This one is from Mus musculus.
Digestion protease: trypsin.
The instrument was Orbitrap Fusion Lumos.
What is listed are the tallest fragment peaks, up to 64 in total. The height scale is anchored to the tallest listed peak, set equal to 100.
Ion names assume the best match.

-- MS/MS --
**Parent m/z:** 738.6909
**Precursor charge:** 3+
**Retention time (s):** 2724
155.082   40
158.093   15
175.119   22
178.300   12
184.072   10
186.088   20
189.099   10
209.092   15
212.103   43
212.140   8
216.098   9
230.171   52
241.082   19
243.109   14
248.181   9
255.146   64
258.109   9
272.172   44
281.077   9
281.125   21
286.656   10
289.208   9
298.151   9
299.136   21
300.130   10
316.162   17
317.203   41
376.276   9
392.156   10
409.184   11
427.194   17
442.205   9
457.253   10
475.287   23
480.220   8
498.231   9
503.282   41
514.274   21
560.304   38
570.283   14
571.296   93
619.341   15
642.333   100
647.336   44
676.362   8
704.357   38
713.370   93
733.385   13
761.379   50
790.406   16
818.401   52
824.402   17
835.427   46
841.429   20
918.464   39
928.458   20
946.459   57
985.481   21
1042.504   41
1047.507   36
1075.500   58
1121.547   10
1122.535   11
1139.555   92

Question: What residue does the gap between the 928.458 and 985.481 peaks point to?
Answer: Here the gap is 57.023, a match for glycine (G) with its residue mass of 57.021.

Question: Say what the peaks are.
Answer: {"y1": 175.119, "y2": 272.172, "y4": 457.253, "y5": 514.274, "y6": 571.296, "y7": 642.333, "y8": 713.370, "y9": 841.429, "y10": 928.458, "y11": 985.481, "y12": 1042.504, "y13": 1139.555, "y13²⁺": 570.283, "b1": 317.203, "b2": 503.282, "b3": 560.304, "b4": 647.336, "b5": 704.357, "b6": 761.379, "b7": 818.401, "b8": 946.459, "b9": 1075.500, "y1-NH3": 158.093, "y2-NH3": 255.146, "y9-NH3": 824.402, "y13-H2O": 1121.547, "y13-NH3": 1122.535, "a1": 289.208, "a2": 475.287, "a4": 619.341, "a5": 676.362, "a6": 733.385, "a7": 790.406, "a8": 918.464, "a9": 1047.507, "PG internal": 155.082, "GQ internal": 186.088, "PGG internal": 212.103, "SQ internal": 216.098, "GGQ internal": 243.109, "QE internal": 258.109, "PGGS internal": 299.136, "GGGQ internal": 300.130, "PGGSQ internal": 427.194, "PGGSQA internal": 498.231, "whole tag": 230.171}

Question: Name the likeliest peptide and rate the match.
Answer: (tmt)-SWGSGGGQEPGGSQAAGGGQPR (firm)

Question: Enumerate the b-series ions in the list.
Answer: b1, b2, b3, b4, b5, b6, b7, b8 and b9.

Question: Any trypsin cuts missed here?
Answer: No site was missed.

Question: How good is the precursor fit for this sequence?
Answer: Using the theoretical m/z of 738.6877, one obtains an error of +4.3 ppm.